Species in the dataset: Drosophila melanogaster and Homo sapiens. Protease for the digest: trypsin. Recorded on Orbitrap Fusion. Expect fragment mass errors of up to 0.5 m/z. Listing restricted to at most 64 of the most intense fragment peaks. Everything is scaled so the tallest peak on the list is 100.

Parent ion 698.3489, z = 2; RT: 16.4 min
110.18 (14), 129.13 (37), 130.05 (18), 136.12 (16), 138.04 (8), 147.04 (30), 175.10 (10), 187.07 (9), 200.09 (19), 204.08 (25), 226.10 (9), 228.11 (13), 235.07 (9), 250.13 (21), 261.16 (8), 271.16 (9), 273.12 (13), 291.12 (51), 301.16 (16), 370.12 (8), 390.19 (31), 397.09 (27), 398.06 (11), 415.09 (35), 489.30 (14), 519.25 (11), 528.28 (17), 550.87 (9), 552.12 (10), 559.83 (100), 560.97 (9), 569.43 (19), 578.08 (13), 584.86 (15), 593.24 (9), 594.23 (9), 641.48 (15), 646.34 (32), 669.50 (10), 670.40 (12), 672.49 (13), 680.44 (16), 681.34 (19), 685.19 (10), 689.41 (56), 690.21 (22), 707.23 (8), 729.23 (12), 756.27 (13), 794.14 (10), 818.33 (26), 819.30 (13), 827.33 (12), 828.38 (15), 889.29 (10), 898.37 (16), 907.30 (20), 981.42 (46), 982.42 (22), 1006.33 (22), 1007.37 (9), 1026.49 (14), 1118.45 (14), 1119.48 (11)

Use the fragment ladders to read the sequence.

Precursor m/z = 698.3489, charge = 2+, neutral mass = 1394.683 Da.

y series, C-terminal end first, starting from the mass of water plus a proton (19.018):
y1 147.04: +128.02 = K/Q
y2 204.08: +57.04 = G
y3 291.12: +87.04 = S
y4 390.19: +99.07 = V
y5 489.30: +99.11 = V
y(n) 818.33: +329.03 = a gap, not read here
y(n) 981.42: +163.09 = Y
y(n) 1118.45: +137.03 = H
From the end of the y ladder to the whole peptide (MH+): 277.24 = a gap that may be N + Y (this step gives no order)

Series: b; read from: N-terminus; start: a proton (1.007):
b(n) 415.09: +414.08 = a gap, not read here
b(n) 578.08: +162.99 = Y
b(n) 707.23: +129.15 = E
b(n) 794.14: +86.91 = S
b(n) 907.30: +113.16 = L/I
b(n) 1006.33: +99.03 = V

These steps get as far as [277.24]HYESLVVSG(K/Q), leaving the gaps open. L is written for L/I.

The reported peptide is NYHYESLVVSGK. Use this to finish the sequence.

NY accounts for the 277.24 gap (calc. 277.106).
Total: 1394.683 Da calculated, 1394.683 Da from the precursor.

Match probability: 0.99
Identified fragments: 129.13 [y1-H2O], 136.12 [imm. Y], 147.04 [y1], 187.07 [y2-NH3], 204.08 [y2], 250.13 [a2], 273.12 [y3-H2O], 291.12 [y3], 390.19 [y4], 397.09 [b3-H2O], 415.09 [b3], 489.30 [y5], 559.83 [y10^2+], 578.08 [b4], 641.48 [y11^2+], 707.23 [b5], 794.14 [b6], 818.33 [y8], 819.30 [y8 isotope], 889.29 [b7-H2O], 907.30 [b7], 981.42 [y9], 982.42 [y9 isotope], 1006.33 [b8], 1007.37 [b8 isotope], 1118.45 [y10], 1119.48 [y10 isotope]